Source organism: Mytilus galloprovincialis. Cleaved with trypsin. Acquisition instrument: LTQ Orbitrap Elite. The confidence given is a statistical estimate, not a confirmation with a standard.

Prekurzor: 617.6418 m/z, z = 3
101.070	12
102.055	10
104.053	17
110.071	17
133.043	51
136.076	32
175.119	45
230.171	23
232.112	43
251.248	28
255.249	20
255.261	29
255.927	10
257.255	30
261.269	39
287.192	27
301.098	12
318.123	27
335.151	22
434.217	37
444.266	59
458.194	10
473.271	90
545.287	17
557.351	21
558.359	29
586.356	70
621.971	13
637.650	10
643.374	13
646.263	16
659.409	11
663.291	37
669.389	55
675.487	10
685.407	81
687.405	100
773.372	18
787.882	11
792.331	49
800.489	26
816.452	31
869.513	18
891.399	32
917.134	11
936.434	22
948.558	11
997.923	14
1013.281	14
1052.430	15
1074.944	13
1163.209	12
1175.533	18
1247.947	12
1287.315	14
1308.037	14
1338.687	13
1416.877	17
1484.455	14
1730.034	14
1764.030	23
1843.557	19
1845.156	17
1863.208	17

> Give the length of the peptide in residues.
A total of 13 residues.

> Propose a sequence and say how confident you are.
#1 [TMT6plex]-GWLTLC[Carbamidomethyl]VENDVC[Carbamidomethyl]R | 99%

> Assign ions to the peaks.
102.055 immonium E, 133.043 immonium C(cam), 175.119 y1, 230.171 tag ion, 287.192 b1, 318.123 y2-NH3, 335.151 y2, 434.217 y3, 473.271 b2, 558.359 a3, 586.356 b3, 646.263 y5-NH3, 659.409 a4, 663.291 y5, 669.389 b4-H2O, 687.405 b4, 792.331 y6, 800.489 b5, 891.399 y7
Likely also present: [TMT6plex]-VDLQMVYNNPLC[Carbamidomethyl]R (3+), giving 444.266 b2, 545.287 y4, 557.351 b3, 685.407 b4, 773.372 y6, 816.452 b5, 936.434 y7